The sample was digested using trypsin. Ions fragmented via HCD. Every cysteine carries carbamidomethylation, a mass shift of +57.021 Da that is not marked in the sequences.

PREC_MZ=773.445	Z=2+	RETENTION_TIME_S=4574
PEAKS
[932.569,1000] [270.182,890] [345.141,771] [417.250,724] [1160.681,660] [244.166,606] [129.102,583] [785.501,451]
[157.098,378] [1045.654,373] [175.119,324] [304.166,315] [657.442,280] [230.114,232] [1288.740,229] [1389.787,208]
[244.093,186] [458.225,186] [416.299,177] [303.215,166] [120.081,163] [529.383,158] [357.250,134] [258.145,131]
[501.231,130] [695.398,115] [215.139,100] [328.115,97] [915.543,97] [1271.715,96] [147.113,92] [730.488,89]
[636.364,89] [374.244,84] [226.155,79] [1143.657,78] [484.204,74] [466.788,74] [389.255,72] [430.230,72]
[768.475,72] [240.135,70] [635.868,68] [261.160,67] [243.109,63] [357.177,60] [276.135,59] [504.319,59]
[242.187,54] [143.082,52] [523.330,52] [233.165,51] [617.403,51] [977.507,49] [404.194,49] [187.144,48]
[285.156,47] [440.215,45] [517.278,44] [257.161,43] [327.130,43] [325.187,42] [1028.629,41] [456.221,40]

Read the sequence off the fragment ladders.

Precursor m/z = 773.445, charge = 2+, neutral mass = 1544.875 Da.

y ladder (C-terminus first), start = water + proton (19.018):
y1 175.119: +156.101 = R
y2 303.215: +128.096 = K
y3 416.299: +113.084 = L/I
y4 529.383: +113.084 = L/I
y5 657.442: +128.059 = Q
y6 785.501: +128.059 = Q
y7 932.569: +147.068 = F
y8 1045.654: +113.085 = L/I
y9 1160.681: +115.027 = D
y10 1288.740: +128.059 = Q
y11 1389.787: +101.047 = T
The whole peptide (MH+) lies 156.10 above the last y ion, matching a gap that could be R, or G + V

Reading from the N-terminal end, the b series starts at a proton (1.007):
b(n) 157.098: +156.091 = a gap that could be R, or G + V
b(n) 258.145: +101.047 = T
b(n) 501.231: +243.086 = a gap that could be D + Q, or E + N, or G + W

These singly charged ions give only part of the sequence: [156.091 Da]TQDLFQQLLKR. Each L may be isoleucine.

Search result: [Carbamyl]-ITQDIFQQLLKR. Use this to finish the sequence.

Gap 156.091 -> [Carbamyl]-I (156.090)
Peptide mass: 1544.867 Da (calculated).

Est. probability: 0.99
Fragment annotation:
m/z 120.081: Imm-F
m/z 129.102: a1
m/z 157.098: b1
m/z 175.119: y1
m/z 230.114: TQ internal
m/z 233.165: IF-CO internal
m/z 240.135: b2-H2O
m/z 242.187: LK internal
m/z 244.093: QD internal
m/z 258.145: b2
m/z 261.160: IF internal
m/z 276.135: FQ internal
m/z 303.215: y2
m/z 327.130: TQD-H2O internal
m/z 345.141: TQD internal
m/z 357.177: QDI internal
m/z 404.194: FQQ internal
m/z 416.299: y3
m/z 458.225: TQDI internal
m/z 466.788: y7++
m/z 484.204: b4-NH3
m/z 501.231: b4
m/z 517.278: IFQQ internal
m/z 523.330: y8++
m/z 529.383: y4
m/z 635.868: y10-H2O++
m/z 636.364: y10-NH3++
m/z 657.442: y5
m/z 695.398: y11++
m/z 768.475: y6-NH3
m/z 785.501: y6
m/z 915.543: y7-NH3
m/z 932.569: y7
m/z 1028.629: y8-NH3
m/z 1045.654: y8
m/z 1143.657: y9-NH3
m/z 1160.681: y9
m/z 1271.715: y10-NH3
m/z 1288.740: y10
m/z 1389.787: y11